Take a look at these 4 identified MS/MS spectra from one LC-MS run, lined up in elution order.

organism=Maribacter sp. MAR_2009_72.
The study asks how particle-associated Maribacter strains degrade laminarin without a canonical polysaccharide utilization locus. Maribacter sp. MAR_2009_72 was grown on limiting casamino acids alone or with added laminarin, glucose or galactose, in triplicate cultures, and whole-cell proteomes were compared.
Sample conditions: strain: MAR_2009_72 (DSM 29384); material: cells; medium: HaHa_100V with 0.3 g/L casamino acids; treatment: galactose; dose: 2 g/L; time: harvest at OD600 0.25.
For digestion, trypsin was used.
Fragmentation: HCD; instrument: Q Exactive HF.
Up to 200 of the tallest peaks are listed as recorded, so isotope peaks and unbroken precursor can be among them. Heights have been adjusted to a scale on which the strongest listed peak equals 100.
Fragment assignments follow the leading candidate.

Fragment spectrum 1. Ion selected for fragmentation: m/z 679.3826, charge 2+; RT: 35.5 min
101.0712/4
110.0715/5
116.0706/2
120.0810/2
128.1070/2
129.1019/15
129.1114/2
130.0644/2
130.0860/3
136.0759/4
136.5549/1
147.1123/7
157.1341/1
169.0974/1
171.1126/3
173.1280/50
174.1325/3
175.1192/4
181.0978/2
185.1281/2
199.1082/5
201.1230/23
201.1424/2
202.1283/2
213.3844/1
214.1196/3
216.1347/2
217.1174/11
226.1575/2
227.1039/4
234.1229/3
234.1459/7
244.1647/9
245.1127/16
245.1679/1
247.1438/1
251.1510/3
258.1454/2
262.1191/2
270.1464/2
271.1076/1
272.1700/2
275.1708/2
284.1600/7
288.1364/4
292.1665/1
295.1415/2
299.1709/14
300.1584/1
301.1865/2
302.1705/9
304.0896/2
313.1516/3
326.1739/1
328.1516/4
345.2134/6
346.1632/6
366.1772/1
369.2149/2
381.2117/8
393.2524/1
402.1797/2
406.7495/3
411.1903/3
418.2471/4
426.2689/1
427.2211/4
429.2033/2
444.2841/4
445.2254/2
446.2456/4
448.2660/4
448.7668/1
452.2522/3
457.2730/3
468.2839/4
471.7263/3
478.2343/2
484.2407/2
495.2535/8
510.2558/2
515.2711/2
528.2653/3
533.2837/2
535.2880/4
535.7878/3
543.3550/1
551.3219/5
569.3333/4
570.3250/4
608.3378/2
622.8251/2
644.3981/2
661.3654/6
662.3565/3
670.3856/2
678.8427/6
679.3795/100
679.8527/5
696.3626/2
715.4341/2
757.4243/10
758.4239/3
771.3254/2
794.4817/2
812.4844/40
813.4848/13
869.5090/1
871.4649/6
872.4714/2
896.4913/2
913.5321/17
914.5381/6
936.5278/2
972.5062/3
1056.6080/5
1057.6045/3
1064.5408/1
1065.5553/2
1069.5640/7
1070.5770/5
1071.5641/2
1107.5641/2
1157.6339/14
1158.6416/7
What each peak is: 129.1019 is y1-H2O | 130.0860 is y1-NH3 | 147.1123 is y1 | 169.0974 is internal PA | 171.1126 is internal TP-CO | 173.1280 is a2 | 174.1325 is a2 isotope | 181.0978 is internal TP-H2O | 199.1082 is internal TP | 201.1230 is b2 | 202.1283 is b2 isotope | 217.1174 is internal TE[Methyl]-CO | 227.1039 is internal TE[Methyl]-H2O | 244.1647 is y2 | 245.1127 is internal TE[Methyl] | 245.1679 is y2 isotope | 270.1464 is internal TPA | 284.1600 is b3-H2O | 302.1705 is b3 | 328.1516 is internal TE[Methyl]T-H2O | 345.2134 is y3 | 346.1632 is internal TE[Methyl]T | 369.2149 is internal PATV | 406.7495 is y8^2 | 426.2689 is y4-H2O | 427.2211 is b4-H2O | 444.2841 is y4 | 445.2254 is b4 | 448.2660 is y9-H2O^2 | 448.7668 is y9-H2O^2 isotope | 457.2730 is y9^2 | 468.2839 is internal PATVV | 528.2653 is b5-H2O | 543.3550 is y5 | 570.3250 is y11-H2O^2 | 644.3981 is y6 | 670.3856 is parent-H2O^2 | 679.3795 is parent^2 | 696.3626 is b7-H2O | 715.4341 is y7 | 794.4817 is y8-H2O | 812.4844 is y8 | 813.4848 is y8 isotope | 913.5321 is y9 | 914.5381 is y9 isotope | 1056.6080 is y10 | 1057.6045 is y10 isotope | 1157.6339 is y11 | 1158.6416 is y11 isotope
Peptide call: TVTE[Methyl]TPATVVTPK (prob. 90%)

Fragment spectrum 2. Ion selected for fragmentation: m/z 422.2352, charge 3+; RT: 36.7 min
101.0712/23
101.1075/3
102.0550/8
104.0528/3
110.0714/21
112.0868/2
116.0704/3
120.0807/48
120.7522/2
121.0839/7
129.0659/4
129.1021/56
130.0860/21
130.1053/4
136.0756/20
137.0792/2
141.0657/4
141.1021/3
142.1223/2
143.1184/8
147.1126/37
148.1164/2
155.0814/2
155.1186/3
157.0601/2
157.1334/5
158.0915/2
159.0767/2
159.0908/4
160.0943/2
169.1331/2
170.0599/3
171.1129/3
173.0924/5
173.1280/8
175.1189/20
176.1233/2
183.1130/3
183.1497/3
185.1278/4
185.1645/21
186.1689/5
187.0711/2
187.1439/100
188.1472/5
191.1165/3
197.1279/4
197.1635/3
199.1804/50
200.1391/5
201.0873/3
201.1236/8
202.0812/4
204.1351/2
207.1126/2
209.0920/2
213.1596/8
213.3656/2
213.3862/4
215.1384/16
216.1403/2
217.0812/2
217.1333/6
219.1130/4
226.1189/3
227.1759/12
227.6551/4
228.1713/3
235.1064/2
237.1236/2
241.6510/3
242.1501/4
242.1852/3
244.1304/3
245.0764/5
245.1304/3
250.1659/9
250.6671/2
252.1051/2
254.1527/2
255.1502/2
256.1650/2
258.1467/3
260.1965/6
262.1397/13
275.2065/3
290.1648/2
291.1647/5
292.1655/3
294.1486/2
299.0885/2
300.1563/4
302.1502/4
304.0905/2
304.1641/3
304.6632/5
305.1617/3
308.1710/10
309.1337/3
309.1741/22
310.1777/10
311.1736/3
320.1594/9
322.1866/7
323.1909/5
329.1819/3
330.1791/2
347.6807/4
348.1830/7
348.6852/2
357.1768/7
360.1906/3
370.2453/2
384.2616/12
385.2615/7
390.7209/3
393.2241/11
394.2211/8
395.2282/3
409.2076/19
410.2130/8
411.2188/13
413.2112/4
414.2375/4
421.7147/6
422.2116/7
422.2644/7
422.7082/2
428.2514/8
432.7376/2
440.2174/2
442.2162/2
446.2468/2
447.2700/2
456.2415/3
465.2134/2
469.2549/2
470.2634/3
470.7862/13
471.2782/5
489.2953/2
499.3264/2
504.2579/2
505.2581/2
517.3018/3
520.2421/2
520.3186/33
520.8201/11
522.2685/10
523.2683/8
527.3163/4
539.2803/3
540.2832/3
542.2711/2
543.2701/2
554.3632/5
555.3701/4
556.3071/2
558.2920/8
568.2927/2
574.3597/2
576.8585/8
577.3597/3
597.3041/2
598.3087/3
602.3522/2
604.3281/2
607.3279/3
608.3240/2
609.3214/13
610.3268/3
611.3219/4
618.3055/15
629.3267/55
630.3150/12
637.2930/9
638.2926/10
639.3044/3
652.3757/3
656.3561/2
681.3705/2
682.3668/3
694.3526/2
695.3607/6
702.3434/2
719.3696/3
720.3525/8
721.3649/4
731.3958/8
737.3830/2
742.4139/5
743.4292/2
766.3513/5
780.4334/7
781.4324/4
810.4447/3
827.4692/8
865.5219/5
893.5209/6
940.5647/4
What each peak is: 101.0712 is imm(Q) | 101.1075 is imm(K) | 102.0550 is imm(E) | 120.0807 is imm(F) | 121.0839 is imm(F) isotope | 129.1021 is y1-H2O | 130.0860 is y1-NH3 | 130.1053 is y1-H2O isotope | 147.1126 is y1 | 148.1164 is y1 isotope | 228.1713 is b2 | 244.1304 is y2-H2O | 262.1397 is y2 | 360.1906 is y6-H2O^2 | 409.2076 is y3 | 410.2130 is y3 isotope | 411.2188 is b4-NH3 | 428.2514 is b4 | 499.3264 is a5 | 505.2581 is y4-NH3 | 527.3163 is b5 | 609.3214 is y5 | 610.3268 is y5 isotope | 719.3696 is y6-H2O | 720.3525 is y6-NH3 | 737.3830 is y6 | 742.4139 is b7
Peptide call: VKEAVQSIFDK at M+1 (prob. 98%)

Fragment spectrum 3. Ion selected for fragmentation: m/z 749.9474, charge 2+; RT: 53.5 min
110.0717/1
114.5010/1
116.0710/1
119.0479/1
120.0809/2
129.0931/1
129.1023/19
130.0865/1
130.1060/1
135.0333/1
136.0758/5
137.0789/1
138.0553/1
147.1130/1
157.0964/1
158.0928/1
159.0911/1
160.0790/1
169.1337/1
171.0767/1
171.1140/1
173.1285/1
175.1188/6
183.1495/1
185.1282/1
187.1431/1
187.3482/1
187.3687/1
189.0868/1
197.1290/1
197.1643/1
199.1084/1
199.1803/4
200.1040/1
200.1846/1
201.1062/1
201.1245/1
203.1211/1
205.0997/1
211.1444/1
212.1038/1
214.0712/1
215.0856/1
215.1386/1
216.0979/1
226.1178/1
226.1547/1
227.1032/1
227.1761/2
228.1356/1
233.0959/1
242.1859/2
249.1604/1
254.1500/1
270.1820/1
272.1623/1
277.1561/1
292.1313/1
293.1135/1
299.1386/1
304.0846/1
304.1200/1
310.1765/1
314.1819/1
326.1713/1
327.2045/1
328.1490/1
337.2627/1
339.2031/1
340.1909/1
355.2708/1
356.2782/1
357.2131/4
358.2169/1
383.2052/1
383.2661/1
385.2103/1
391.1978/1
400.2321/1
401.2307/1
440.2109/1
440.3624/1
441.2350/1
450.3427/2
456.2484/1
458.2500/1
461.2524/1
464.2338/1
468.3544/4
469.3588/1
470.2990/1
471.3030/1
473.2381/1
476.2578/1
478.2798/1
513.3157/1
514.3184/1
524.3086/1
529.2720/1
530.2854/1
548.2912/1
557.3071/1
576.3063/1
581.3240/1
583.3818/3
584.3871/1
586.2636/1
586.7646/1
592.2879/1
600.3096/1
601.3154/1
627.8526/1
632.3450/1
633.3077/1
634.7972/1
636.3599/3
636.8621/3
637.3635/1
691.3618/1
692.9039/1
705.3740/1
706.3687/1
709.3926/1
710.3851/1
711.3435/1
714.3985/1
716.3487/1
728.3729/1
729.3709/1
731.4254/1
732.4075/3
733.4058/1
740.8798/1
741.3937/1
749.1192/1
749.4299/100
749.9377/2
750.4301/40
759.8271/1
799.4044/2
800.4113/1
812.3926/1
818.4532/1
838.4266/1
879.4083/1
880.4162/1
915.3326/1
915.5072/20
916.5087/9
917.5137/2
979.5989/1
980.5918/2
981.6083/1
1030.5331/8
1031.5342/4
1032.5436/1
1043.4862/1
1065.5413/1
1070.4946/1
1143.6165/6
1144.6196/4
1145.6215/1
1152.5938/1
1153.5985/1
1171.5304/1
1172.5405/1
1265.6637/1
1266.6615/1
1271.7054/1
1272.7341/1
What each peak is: 158.0928 is y1-NH3 | 175.1188 is y1 | 183.1495 is internal PI-CO | 199.1803 is a2 | 200.1846 is a2 isotope | 211.1444 is internal PI | 227.1761 is b2 | 242.1859 is internal LK | 326.1713 is internal LDP | 337.2627 is b3-H2O | 355.2708 is b3 | 357.2131 is internal KLD | 358.2169 is internal KLD isotope | 440.3624 is a4 | 450.3427 is b4-H2O | 464.2338 is y4 | 468.3544 is b4 | 469.3588 is b4 isotope | 470.2990 is internal LKLD | 471.3030 is internal LKLD isotope | 583.3818 is b5 | 584.3871 is b5 isotope | 592.2879 is y5 | 627.8526 is y11-NH3^2 | 636.3599 is y11^2 | 636.8621 is y11^2 isotope | 637.3635 is y11^2 2nd isotope | 692.9039 is y12^2 | 705.3740 is y6 | 818.4532 is y7 | 915.5072 is y8 | 916.5087 is y8 isotope | 917.5137 is y8 2nd isotope | 1030.5331 is y9 | 1031.5342 is y9 isotope | 1032.5436 is y9 2nd isotope | 1143.6165 is y10 | 1144.6196 is y10 isotope | 1145.6215 is y10 2nd isotope | 1271.7054 is y11
Peptide call: LLKLDPIIQTGMR at M+1 (prob. 99%)

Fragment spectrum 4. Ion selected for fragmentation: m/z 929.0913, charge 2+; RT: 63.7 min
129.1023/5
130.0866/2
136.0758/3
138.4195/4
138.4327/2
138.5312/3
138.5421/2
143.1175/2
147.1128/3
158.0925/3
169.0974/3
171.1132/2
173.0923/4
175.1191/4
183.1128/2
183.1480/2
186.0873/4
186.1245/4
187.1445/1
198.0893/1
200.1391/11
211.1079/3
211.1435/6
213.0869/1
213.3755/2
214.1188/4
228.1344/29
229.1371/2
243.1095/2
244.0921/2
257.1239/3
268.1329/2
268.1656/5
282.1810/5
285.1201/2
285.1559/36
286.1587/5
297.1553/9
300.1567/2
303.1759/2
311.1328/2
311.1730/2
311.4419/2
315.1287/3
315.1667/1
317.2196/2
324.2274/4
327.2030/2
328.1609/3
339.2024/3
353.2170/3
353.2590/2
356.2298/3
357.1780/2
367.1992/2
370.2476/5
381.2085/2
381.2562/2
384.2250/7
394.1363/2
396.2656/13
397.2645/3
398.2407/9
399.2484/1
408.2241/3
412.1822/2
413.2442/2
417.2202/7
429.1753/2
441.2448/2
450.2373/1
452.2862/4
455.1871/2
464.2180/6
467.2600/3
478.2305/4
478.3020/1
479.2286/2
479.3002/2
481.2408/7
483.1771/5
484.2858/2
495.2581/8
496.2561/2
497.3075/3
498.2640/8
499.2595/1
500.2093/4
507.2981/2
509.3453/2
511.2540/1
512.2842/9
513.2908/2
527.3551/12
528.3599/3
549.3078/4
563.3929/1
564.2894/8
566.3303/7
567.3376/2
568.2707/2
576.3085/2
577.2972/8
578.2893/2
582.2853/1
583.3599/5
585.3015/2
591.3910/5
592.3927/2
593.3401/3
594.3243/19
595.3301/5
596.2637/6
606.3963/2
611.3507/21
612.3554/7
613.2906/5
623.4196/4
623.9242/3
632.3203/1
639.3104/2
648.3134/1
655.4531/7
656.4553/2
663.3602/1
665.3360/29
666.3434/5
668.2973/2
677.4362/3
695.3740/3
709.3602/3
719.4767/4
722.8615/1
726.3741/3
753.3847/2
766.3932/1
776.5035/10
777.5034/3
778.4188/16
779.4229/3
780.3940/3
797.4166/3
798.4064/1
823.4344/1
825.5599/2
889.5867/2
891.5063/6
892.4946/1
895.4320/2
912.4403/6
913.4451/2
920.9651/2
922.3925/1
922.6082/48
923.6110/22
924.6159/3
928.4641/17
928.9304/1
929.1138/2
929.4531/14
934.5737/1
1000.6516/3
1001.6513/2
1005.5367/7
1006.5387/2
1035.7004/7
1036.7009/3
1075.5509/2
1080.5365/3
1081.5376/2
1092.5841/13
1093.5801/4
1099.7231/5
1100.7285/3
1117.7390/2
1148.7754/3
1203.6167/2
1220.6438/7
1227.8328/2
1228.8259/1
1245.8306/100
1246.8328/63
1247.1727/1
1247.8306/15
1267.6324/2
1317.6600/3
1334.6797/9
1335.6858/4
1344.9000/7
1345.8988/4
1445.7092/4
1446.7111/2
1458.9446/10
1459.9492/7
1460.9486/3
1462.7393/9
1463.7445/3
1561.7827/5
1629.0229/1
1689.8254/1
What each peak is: 129.1023 is y1-H2O | 130.0866 is y1-NH3 | 143.1175 is internal LG-CO | 147.1128 is y1 | 171.1132 is internal LG | 183.1480 is internal PI-CO | 186.1245 is internal NV-CO | 200.1391 is a2 | 211.1079 is b2-NH3 | 211.1435 is internal PI | 214.1188 is internal NV | 228.1344 is b2 | 229.1371 is b2 isotope | 268.1329 is b3-NH3 | 268.1656 is internal IPG | 282.1810 is internal PIA | 285.1559 is b3 | 286.1587 is b3 isotope | 311.1730 is internal NVP | 317.2196 is y3 | 324.2274 is internal PII | 327.2030 is internal INV | 370.2476 is a4 | 384.2250 is internal GINV | 398.2407 is b4 | 478.3020 is internal PIIPG | 484.2858 is a5 | 495.2581 is b5-NH3 | 512.2842 is b5 | 513.2908 is b5 isotope | 527.3551 is y5 | 528.3599 is y5 isotope | 583.3599 is a6 | 591.3910 is internal PIIPGI | 592.3927 is internal PIIPGI isotope | 593.3401 is b6-H2O | 594.3243 is b6-NH3 | 595.3301 is b6-NH3 isotope | 606.3963 is internal PGIKPI | 611.3507 is b6 | 612.3554 is b6 isotope | 623.4196 is y12^2 | 623.9242 is y12^2 isotope | 655.4531 is y6 | 656.4553 is y6 isotope | 825.5599 is y8 | 922.6082 is y9 | 923.6110 is y9 isotope | 924.6159 is y9 2nd isotope | 934.5737 is b9 | 1035.7004 is y10 | 1036.7009 is y10 isotope | 1148.7754 is y11 | 1245.8306 is y12 | 1246.8328 is y12 isotope | 1247.8306 is y12 2nd isotope | 1344.9000 is y13 | 1345.8988 is y13 isotope | 1458.9446 is y14 | 1459.9492 is y14 isotope | 1460.9486 is y14 2nd isotope
Peptide call: NLGINVPIIPGIKPIAVK at M+1 (prob. 99%)